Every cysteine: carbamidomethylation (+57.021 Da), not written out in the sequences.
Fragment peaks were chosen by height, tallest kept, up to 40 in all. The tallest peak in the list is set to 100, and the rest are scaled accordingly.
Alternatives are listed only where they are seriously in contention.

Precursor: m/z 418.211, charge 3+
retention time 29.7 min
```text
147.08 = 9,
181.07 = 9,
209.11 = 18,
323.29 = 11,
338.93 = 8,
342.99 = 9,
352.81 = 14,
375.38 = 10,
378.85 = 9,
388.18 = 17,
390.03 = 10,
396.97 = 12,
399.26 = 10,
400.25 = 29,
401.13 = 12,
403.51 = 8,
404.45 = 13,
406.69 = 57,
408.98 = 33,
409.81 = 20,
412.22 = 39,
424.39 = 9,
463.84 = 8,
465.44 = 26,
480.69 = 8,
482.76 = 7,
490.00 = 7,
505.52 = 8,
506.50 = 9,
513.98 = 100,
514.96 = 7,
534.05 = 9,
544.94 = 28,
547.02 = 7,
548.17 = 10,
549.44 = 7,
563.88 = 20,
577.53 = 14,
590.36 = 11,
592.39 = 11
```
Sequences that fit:
1) EPPHFPCLQK: secure
Modifications: only the fixed ones
Calculated mass: 1251.6070 Da
Bonds covered: 8 of 9
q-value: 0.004
Stretches of unproven order: E1-P2
Ion assignments: 147.08: y1 +K, 388.18: y3 +LQ, 548.17: y4 +C, 323.29: y5(2+) +P, 396.97: y6(2+) +F, 465.44: y7(2+) +H, 513.98: y8(2+) +P, 490.00: b8(2+), 209.11: b2-H2O, 424.39: b7-H2O(2+), 544.94: b9-H2O(2+), 412.22: precursor-H2O(3+)

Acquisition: Recorded for this sample: run type: standard; material: synthetic tryptic peptide pool. Note that the data were acquired on Orbitrap Fusion ETD with CID fragmentation. Fragments were measured at unit resolution, so match them within 0.5 m/z. Material: synthetic peptides.